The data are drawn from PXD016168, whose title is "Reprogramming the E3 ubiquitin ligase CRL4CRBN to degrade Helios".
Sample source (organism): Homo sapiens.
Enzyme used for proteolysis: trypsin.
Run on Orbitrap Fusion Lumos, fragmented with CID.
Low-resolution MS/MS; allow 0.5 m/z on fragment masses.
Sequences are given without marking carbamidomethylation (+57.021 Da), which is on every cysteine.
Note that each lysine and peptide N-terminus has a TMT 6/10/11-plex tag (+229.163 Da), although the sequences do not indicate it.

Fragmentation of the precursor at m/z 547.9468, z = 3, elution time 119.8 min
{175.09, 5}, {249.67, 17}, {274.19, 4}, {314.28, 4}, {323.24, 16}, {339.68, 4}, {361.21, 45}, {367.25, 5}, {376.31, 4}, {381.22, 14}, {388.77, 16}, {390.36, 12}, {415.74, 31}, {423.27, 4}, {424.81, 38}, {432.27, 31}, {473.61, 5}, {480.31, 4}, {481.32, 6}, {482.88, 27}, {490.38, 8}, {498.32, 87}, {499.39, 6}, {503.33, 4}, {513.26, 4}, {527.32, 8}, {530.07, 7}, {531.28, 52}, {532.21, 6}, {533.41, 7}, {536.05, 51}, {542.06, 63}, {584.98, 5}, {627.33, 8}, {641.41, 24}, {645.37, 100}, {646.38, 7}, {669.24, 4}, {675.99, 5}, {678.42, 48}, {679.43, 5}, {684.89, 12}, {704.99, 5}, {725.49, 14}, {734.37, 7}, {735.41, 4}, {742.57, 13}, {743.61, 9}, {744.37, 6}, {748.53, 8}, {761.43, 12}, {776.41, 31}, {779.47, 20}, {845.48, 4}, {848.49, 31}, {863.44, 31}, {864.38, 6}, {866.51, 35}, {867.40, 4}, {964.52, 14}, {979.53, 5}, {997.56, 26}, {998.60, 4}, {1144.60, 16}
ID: DSVFTSMFHSVR
Reliability: secure
Modified residues: only the fixed ones | Theoretical neutral mass: 1640.8184 Da | Bonds covered: 9 of 11 | From protein: Unhealthy ribosome biogenesis protein 2 homolog (URB2, Q14146) | Location: 1196-1207 | Protein's organism: Homo sapiens | Neutral mass: 1640.819 Da | Order not shown by the fragments: D1-V3
What each peak is:
y1: 175.09
y4++: 249.67
y2: 274.19
y5++: 323.24
y3: 361.21
y6++: 388.77
b5++: 390.36
y7-H2O++: 423.27
b6-H2O++: 424.81
b2 or y7++: 432.27
y4-H2O: 480.31
y4-NH3: 481.32
y8++: 482.88
b7-H2O++: 490.38
y4: 498.32
a3: 503.33
b3-H2O: 513.26
b3: 531.28
b3 13C: 532.21
precursor-H2O+++: 542.06
y5-H2O: 627.33
b9++: 641.41
y5: 645.37
y5 13C: 646.38
b10-H2O++: 675.99
b4: 678.42
b4 13C: 679.43
b10++: 684.89
b11-H2O++: 725.49
b11++: 734.37
b5-H2O: 761.43
y6: 776.41
b5: 779.47
y7-H2O: 845.48
b6-H2O: 848.49
y7: 863.44
y7 13C: 864.38
b6: 866.51
b6 13C: 867.40
y8: 964.52
b7-H2O: 979.53
b7: 997.56
b7 13C: 998.60
b8: 1144.60